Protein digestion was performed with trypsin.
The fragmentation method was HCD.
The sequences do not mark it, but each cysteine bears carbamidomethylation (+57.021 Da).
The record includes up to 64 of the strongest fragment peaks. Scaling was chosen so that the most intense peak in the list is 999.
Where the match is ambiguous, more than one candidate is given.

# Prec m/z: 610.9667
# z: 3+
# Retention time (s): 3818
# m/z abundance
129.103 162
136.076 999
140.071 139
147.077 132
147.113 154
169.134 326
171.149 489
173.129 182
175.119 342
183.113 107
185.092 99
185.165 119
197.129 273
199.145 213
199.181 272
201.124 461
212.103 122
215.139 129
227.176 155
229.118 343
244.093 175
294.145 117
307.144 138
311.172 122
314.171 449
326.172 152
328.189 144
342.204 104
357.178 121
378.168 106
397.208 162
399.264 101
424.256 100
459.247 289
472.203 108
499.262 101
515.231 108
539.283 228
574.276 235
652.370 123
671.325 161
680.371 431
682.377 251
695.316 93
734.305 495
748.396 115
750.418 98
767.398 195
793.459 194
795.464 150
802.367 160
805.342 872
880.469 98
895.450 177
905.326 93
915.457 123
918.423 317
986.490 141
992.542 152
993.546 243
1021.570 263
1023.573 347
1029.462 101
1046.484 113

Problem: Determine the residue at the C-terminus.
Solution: R (arginine).

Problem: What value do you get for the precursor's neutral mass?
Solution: 1829.878 Da, found by subtracting 1.00728 from the m/z and multiplying the difference by 3.

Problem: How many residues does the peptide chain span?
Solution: 15 residues.

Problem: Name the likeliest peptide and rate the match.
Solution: QTVIDLDQLACDFHR [almost certain]

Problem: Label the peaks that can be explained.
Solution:
175.119  y1
212.103  b2-H2O
311.172  b3-H2O
328.189  internal-VID
342.204  internal-IDL
357.178  internal-LDQ
424.256  b4-H2O
459.247  y3
472.203  internal-DLDQ
515.231  y8-NH3++
539.283  b5-H2O
574.276  y4
652.370  b6-H2O
695.316  y11++
734.305  y5
767.398  b7-H2O
805.342  y6
895.450  b8-H2O
918.423  y7
1029.462  y8-NH3
1046.484  y8
Likely also present: VVDLISYIATK/2 at m/z 611.36, with y1 147.113, b2 199.145, b3 314.171, y6 682.377, y7 795.464, y9 1023.573